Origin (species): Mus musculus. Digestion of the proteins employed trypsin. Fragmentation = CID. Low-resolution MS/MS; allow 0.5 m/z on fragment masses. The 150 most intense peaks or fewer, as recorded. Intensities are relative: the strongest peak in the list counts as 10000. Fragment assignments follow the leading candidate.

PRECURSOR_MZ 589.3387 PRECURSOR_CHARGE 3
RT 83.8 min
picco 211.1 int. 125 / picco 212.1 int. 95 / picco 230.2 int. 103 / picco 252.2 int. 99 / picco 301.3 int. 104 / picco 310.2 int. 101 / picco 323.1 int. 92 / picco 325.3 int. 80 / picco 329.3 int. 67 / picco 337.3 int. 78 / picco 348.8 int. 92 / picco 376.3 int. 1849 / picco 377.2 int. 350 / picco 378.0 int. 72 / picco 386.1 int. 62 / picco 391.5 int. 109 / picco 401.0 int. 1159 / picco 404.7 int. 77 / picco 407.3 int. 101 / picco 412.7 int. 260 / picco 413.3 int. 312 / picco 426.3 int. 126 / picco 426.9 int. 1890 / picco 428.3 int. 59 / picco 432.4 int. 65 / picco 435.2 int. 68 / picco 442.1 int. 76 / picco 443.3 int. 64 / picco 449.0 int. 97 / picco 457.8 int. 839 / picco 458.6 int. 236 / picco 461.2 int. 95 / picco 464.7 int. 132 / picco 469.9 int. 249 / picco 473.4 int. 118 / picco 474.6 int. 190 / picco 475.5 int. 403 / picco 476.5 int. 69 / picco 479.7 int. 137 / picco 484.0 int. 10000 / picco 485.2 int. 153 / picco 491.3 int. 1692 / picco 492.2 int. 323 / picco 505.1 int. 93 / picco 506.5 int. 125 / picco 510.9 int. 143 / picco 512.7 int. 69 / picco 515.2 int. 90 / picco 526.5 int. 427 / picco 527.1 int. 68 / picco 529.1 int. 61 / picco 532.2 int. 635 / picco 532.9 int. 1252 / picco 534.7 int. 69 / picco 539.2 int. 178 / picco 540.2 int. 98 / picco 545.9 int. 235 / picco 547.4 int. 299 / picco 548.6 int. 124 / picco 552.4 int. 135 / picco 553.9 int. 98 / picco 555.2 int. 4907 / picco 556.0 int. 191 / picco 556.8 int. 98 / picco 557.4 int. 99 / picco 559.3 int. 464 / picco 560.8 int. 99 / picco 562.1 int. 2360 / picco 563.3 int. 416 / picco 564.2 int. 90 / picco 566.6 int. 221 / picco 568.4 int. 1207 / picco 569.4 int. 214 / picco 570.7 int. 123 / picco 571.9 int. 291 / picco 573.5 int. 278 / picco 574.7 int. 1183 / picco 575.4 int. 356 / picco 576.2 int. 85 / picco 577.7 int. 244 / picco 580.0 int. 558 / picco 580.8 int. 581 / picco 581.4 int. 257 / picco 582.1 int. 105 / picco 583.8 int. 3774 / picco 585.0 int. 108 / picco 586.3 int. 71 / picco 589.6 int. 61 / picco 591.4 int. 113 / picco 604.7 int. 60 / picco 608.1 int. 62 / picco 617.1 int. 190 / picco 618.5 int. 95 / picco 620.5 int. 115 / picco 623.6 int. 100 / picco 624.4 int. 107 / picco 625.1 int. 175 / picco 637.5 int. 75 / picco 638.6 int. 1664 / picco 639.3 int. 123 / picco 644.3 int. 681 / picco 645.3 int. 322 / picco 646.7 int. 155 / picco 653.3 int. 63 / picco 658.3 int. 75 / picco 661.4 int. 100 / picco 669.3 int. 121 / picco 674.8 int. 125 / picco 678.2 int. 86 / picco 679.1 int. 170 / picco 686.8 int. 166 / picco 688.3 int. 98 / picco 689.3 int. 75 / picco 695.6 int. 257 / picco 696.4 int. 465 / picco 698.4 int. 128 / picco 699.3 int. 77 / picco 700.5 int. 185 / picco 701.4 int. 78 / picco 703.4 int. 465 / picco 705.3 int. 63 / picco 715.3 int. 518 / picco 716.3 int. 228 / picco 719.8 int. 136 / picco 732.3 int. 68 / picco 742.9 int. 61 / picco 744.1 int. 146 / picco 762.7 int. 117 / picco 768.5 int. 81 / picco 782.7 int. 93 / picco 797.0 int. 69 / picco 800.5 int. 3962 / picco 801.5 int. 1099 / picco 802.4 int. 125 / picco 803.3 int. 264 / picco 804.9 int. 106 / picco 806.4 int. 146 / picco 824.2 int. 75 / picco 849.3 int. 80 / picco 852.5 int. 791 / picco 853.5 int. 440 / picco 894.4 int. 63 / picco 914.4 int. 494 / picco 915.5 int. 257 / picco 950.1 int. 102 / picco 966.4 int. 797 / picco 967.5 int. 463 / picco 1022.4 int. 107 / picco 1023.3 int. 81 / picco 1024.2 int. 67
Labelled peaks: 376.3 -> y1 | 491.3 -> y2 | 703.4 -> y4 | 800.5 -> y5 | 401.0 -> y5^2 | 914.4 -> y6 | 457.8 -> y6^2 | 526.5 -> y7^2 | 562.1 -> y8^2 | 644.3 -> b3 | 715.3 -> b4 | 852.5 -> b5 | 426.9 -> b5^2 | 966.4 -> b6 | 484.0 -> b6^2 | 532.2 -> b7^2 | 638.6 -> b9^2 | 377.2 -> y1+i | 492.2 -> y2+i | 645.3 -> b3+i | 716.3 -> b4+i | 801.5 -> y5+i | 853.5 -> b5+i | 915.5 -> y6+i | 967.5 -> b6+i
Shortlist:
1. [TMT6plex]-VWEAHNPLVDK[TMT6plex], probability 0.99
Modified residues: a TMT 6/10/11-plex tag on the N-terminus and a TMT 6/10/11-plex tag on K11
Molecular formula: C76[13C]8H130N18[15N]2O21
Calculated monoisotopic mass: 1764.9928 Da
Mass error: +0.8 ppm
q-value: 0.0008
Protein match: Metastasis-associated protein MTA1 (Mta1, Q8K4B0)
Residues: 198-208
Protein's organism: Mus musculus
Stretches of unproven order: V1-E3, L8-V9